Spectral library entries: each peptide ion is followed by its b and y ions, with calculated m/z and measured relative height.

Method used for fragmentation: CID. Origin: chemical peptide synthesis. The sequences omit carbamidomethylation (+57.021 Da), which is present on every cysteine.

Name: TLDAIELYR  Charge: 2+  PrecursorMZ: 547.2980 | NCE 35
175.119	4	y1
215.139	23	b2
330.166	12	b3
338.182	16	y2
347.200	1	y5(2+)
401.203	17	b4
440.232	4	y7(2+)
451.266	12	y3
496.774	17	y8(2+)
514.287	21	b5
580.309	50	y4
643.330	7	b6
693.393	26	y5
756.414	8	b7
764.430	15	y6
879.457	100	y7
919.477	5	b8

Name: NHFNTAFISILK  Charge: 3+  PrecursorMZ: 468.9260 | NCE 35
147.113	2	y1
287.202	5	y5(2+)
307.638	10	b5(2+)
343.156	75	b6(2+)
360.736	37	y6(2+)
373.281	3	y3
396.255	4	y7(2+)
416.690	10	b7(2+)
446.779	14	y8(2+)
460.313	22	y4
513.220	2	b4
516.749	2	b9(2+)
573.397	27	y5
577.334	10	y10(2+)
614.268	20	b5
629.833	5	b11(2+)
645.864	1	y11(2+)
685.305	16	b6
720.465	100	y6
791.503	8	y7
832.374	3	b7

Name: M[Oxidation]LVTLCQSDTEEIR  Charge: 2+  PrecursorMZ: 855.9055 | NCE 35
261.127	8	b2
288.203	7	y2
360.195	30	b3
417.246	11	y3
425.201	1	y7(2+)
461.243	7	b4
546.288	13	y4
569.246	3	y9(2+)
574.327	10	b5
625.788	2	y10(2+)
647.336	18	y5
676.312	5	y11(2+)
725.846	11	y12(2+)
734.358	8	b6
762.363	17	y6
782.388	3	y13(2+)
849.395	23	y7
862.416	1	b7
949.448	5	b8
977.453	32	y8
1064.475	7	b9
1137.484	100	y9
1165.523	7	b10
1250.568	31	y10
1294.565	7	b11
1351.616	92	y11
1423.608	6	b12
1450.684	18	y12
1536.692	8	b13

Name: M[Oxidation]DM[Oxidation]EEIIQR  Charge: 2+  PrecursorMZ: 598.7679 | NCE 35
175.119	6	y1
263.070	11	b2
303.178	57	y2
410.105	14	b3
416.262	100	y3
467.737	10	y7(2+)
525.250	4	y8(2+)
529.346	47	y4
539.148	16	b4
658.388	31	y5
668.190	24	b5
781.274	44	b6
787.431	38	y6
894.358	31	b7
934.466	23	y7
1022.417	16	b8
1049.493	6	y8